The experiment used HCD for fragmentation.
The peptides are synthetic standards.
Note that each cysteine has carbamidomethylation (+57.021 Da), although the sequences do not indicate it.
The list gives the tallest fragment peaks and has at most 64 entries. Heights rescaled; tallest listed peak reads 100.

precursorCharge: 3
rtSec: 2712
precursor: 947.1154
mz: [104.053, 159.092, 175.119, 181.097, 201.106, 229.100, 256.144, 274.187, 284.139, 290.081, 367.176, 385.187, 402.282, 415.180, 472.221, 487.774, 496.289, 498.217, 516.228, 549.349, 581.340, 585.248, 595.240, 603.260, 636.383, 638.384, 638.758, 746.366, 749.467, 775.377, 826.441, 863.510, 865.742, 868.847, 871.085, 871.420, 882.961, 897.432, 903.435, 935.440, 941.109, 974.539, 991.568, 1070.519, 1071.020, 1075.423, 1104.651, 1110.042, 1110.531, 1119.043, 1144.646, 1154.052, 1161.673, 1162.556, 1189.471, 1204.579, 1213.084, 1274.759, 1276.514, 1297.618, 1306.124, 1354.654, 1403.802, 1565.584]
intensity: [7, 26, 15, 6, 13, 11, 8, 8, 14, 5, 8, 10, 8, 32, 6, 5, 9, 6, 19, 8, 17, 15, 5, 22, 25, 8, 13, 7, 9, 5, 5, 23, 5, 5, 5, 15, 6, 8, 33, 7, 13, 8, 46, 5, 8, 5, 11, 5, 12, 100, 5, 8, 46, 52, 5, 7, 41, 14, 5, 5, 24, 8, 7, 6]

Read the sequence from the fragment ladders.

Precursor m/z 947.1154 at 3+ works out to 2838.324 Da neutral mass.

y ladder from the C-terminus, baseline water + proton = 19.018:
y1 175.119: +156.101 = R
y2 274.187: +99.068 = V
y3 402.282: +128.095 = K
y4 549.349: +147.067 = F
y5 636.383: +87.034 = S
y6 749.467: +113.084 = L/I
y7 863.510: +114.043 = N
y8 991.568: +128.058 = Q
y9 1104.651: +113.083 = L/I
y10 1161.673: +57.022 = G
y11 1274.759: +113.086 = L/I
y12 1403.802: +129.043 = E
The gap from the last y ion to the whole peptide (MH+) is 1435.53, which corresponds to unidentified residues

Take a proton (1.007) as the start and read the b series from the N-terminus:
b2 229.100: +228.093 = a gap that could be D + L/I, or E + V, or M + P, or N + N
b3 415.180: +186.080 = W
b4 516.228: +101.048 = T
b5 603.260: +87.032 = S
b? 1189.471: +586.211 = unidentified residues
b? 1276.514: +87.043 = S
b? 1565.584: +289.070 = a gap that could be C(+57.02) + E

Between the cleavages of b 1276.514 and y 1403.802, by the precursor mass: 160.02 = C(+57.02)

The steps fix [228.093]WTS[586.211]SCELGLQNLSFKVR, where a mass stands for residues that they leave open. Leu and Ile weigh the same, so both are written L.

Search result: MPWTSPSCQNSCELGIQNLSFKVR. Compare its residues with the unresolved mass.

The gap of 228.093 is MP, calculated 228.093.
The gap of 586.211 is PSC[Carbamidomethyl]QN, calculated 586.217.
Calculated mass 2838.325 Da; observed 2838.324 Da.

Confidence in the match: 0.99
Marked peaks: y19²⁺ at 1119.043, y20²⁺ at 1162.556, y10 at 1161.673, y8 at 991.568, y21²⁺ at 1213.084, y23³⁺ at 903.435, b3 at 415.180, imm. W at 159.092, y5 at 636.383, y22²⁺ at 1306.124, y7 at 863.510, b5 at 603.260, b4 at 516.228, y10²⁺ at 581.340, y1 at 175.119, b5-H2O at 585.248, int(PW) at 284.139, y11 at 1274.759, a2 at 201.106, p-H2O³⁺ at 941.109, y19-NH3²⁺ at 1110.531, y9 at 1104.651, b2 at 229.100, int(PWT) at 385.187, y6 at 749.467, y8²⁺ at 496.289, y2 at 274.187, y23²⁺ at 1354.654, int(PWT-H2O) at 367.176, y20-NH3²⁺ at 1154.052, int(PW-CO) at 256.144, y4 at 549.349, y8-NH3 at 974.539, y18²⁺ iso1 at 1071.020, y3 at 402.282, y12 at 1403.802, y21-NH3²⁺ at 1204.579, imm. M at 104.053, b4-H2O at 498.217, int(PWTS) at 472.221, y15²⁺ at 882.961, b13 at 1565.584, b11 at 1276.514, y8-NH3²⁺ at 487.774, y22-NH3²⁺ at 1297.618, int(CE) at 290.081, b10 at 1189.471, y19-H2O²⁺ at 1110.042, y18²⁺ at 1070.519, y10-NH3 at 1144.646, y22³⁺ at 871.085